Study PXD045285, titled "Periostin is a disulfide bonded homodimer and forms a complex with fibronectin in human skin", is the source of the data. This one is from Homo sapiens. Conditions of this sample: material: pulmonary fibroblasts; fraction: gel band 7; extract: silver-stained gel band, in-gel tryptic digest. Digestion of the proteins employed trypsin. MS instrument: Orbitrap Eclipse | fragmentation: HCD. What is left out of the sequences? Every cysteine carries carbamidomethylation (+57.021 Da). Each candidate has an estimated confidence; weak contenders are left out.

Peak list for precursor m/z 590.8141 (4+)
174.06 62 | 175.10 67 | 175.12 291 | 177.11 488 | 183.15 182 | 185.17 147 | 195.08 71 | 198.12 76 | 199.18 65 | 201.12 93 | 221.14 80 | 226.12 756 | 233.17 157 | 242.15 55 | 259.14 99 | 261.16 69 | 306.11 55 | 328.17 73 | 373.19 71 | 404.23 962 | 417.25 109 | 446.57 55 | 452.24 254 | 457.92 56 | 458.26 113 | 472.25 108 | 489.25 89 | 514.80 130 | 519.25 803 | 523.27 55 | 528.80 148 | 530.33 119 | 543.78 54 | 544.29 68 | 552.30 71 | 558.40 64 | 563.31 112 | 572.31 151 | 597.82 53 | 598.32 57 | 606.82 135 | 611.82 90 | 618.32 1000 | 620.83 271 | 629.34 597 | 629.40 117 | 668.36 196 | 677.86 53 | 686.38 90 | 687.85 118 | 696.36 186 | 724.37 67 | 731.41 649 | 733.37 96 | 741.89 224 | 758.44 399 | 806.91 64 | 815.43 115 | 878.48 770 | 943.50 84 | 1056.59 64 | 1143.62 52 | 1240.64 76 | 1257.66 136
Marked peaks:
* 175.12 = y1 +R
* 404.23 = y4 +GAT
* 519.25 = y5 +D
* 618.32 = y6 +V
* 731.41 = y7 +I
* 878.48 = y8 +F
* 552.30 = y10^2 +PQ
* 943.50 = b7
* 472.25 = b7^2
* 1056.59 = b8 +L
* 528.80 = b8^2
* 1143.62 = b9 +S
* 572.31 = b9^2
* 1257.66 = b10 +N
* 629.34 = b10^2
* 677.86 = b11^2 +P
* 452.24 = b11^3
* 741.89 = b12^2 +Q
* 815.43 = b13^2 +F
* 259.14 = y2-NH3
* 543.78 = y10-NH3^2
* 563.31 = b9-H2O^2
* 1240.64 = b10-NH3
* 620.83 = b10-NH3^2
* 733.37 = b12-NH3^2
* 806.91 = b13-NH3^2
* 198.12 = int(PQ-CO)
* 201.12 = int(LS)
* 226.12 = int(PQ)
* 233.17 = int(FI-CO)
* 261.16 = int(FI)
* 373.19 = int(PQF)
* 544.29 = y10-NH3^2 13C
Top candidate: W(+31.99)KRPTELLSNPQFIVDGATR [80%]; alternatively other [20%]